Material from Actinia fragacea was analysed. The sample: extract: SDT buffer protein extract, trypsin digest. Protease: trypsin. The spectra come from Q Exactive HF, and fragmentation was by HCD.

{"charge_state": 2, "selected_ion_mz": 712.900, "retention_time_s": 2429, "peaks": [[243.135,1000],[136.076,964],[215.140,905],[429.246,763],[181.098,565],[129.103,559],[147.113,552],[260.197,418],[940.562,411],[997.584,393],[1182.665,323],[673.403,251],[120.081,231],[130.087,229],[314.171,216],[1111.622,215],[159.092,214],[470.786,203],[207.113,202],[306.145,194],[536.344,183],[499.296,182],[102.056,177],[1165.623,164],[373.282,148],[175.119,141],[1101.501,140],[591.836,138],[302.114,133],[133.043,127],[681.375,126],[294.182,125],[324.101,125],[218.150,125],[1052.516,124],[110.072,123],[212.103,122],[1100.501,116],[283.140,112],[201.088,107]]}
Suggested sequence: LEANGPGLHYILK
Reliability: confident, 99%
PTMs: none
Protein match: Fibronectin type III domain-containing protein-like (LOC116286544, A0A6P8GZP3)
Neutral mass: 1423.785 Da
Order taken from the database: L1-E2, P6-L8
Explained peaks: 102.056 -> immonium E, 110.072 -> immonium H, 129.103 -> y1-H2O, 130.087 -> y1-NH3, 136.076 -> immonium Y, 147.113 -> y1, 201.088 -> int(EA), 212.103 -> int(GPG), 215.140 -> a2, 243.135 -> b2, 260.197 -> y2, 314.171 -> b3, 373.282 -> y3, 470.786 -> y8^2, 499.296 -> y9^2, 536.344 -> y4, 591.836 -> y11^2, 673.403 -> y5, 681.375 -> int(PGLHYI), 940.562 -> y8, 997.584 -> y9, 1052.516 -> b10, 1111.622 -> y10, 1182.665 -> y11